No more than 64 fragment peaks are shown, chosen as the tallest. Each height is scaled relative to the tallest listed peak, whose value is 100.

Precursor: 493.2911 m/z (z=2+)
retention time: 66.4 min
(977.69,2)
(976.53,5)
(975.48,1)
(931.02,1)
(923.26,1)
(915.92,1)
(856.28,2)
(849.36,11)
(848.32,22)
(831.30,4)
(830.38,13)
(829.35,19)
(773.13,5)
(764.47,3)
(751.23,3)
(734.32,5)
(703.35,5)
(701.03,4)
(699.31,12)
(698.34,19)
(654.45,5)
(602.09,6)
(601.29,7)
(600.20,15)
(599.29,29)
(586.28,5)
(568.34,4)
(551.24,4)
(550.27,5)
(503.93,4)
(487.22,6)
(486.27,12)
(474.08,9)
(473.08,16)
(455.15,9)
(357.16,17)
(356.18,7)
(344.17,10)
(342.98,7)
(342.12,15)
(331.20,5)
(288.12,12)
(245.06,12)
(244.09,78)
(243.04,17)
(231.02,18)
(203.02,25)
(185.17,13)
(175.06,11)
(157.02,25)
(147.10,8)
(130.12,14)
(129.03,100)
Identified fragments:
129.03 → a2
147.10 → y1
157.02 → b2
244.09 → y2
288.12 → b3
357.16 → y3
486.27 → y4
599.29 → y5
600.20 → y5 isotope
698.34 → y6
829.35 → y7
830.38 → y7 isotope
Ranking:
- GVMVLEIPK, probability 99%
PTMs: none | Formula: C45H80N10O12S | Calculated monoisotopic mass: 984.5678 Da | Mass error: -0.1 ppm | Bond coverage: 7 of 8 | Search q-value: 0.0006 | Neutral mass: 984.568 Da | Order not fixed by the main ion series: G1-V2

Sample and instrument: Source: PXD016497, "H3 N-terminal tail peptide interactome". Sample from Xenopus laevis. Enzyme used for proteolysis: trypsin. Spectra from Orbitrap Fusion, fragmentation method HCD. The fragment scans are low resolution (about ±0.5 m/z).